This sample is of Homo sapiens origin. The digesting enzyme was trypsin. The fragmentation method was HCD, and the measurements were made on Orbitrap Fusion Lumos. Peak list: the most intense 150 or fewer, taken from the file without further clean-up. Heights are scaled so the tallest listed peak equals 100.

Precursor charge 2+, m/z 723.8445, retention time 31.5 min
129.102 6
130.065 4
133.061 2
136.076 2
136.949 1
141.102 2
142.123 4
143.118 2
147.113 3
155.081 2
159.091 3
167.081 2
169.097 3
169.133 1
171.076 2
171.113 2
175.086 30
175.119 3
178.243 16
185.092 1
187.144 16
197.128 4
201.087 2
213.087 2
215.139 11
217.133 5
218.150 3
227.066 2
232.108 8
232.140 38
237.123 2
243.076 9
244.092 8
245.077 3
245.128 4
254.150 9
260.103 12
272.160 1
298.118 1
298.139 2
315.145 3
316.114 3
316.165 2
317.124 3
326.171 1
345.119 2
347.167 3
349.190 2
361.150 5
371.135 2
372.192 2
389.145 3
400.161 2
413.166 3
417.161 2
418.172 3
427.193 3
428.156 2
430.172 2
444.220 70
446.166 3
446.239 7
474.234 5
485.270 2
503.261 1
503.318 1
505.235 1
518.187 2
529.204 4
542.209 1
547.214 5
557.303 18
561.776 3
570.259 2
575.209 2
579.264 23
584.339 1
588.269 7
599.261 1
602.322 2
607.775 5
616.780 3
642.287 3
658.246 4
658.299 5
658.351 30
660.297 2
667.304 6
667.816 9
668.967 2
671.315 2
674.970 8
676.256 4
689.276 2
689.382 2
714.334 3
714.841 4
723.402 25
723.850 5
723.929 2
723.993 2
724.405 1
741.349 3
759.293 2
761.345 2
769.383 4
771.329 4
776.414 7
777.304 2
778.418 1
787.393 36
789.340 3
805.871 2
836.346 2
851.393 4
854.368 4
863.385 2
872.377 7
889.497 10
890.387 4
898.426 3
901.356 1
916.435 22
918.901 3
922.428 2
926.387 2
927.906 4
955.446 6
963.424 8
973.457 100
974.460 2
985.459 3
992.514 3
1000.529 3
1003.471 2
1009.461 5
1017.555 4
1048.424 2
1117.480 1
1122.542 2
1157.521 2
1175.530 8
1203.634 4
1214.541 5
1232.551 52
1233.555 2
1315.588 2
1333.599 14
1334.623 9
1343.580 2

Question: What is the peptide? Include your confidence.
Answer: ITGW[Oxidation]GEETLPDGR
Probability: 90%

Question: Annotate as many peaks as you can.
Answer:
imm. W 159.091
y1 175.119
internal PD-CO 185.092
a2 187.144
b2-H2O 197.128
internal PD 213.087
b2 215.139
internal GW[Oxidation]-CO 232.108
y2 232.140
b3-H2O 254.150
internal GW[Oxidation] 260.103
b3 272.160
internal GEE 316.114
internal GW[Oxidation]G 317.124
internal LPD 326.171
y3 347.167
internal TGW[Oxidation] 361.150
internal W[Oxidation]GE-H2O 371.135
internal W[Oxidation]GE 389.145
internal GEET 417.161
internal TGW[Oxidation]G 418.172
y4-NH3 427.193
y4 444.220
internal GW[Oxidation]GE 446.166
a4 446.239
b4 474.234
internal W[Oxidation]GEE 518.187
y5 557.303
y10-H2O^2+ 579.264
y10^2+ 588.269
y11-H2O^2+ 607.775
y11^2+ 616.780
b6-H2O 642.287
y12-H2O^2+ 658.299
y6 658.351
b6 660.297
y12^2+ 667.304
parent-H2O^2+ 714.841
parent^2+ 723.850
a7 761.345
y7-H2O 769.383
b7-H2O 771.329
y7 787.393
b7 789.340
b8-H2O 872.377
b8 890.387
y8-H2O 898.426
y8 916.435
y9-H2O 955.446
y9 973.457
y9 13C 974.460
b9-H2O 985.459
b9 1003.471
y10-H2O 1157.521
y10 1175.530
y11-H2O 1214.541
y11 1232.551
y11 13C 1233.555
y12-H2O 1315.588
y12 1333.599

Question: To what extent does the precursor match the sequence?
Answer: Taking 723.8466 as the calculated m/z, the error equals -2.9 ppm.

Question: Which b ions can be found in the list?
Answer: b2, b3, b4, b6, b7, b8 and b9.

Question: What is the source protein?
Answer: Tubulointerstitial nephritis antigen-like (TINAGL1, Q9GZM7), residues 404 to 416.

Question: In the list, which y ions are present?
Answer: y1, y2, y3, y4, y5, y6, y7, y8, y9, y10, y11 and y12.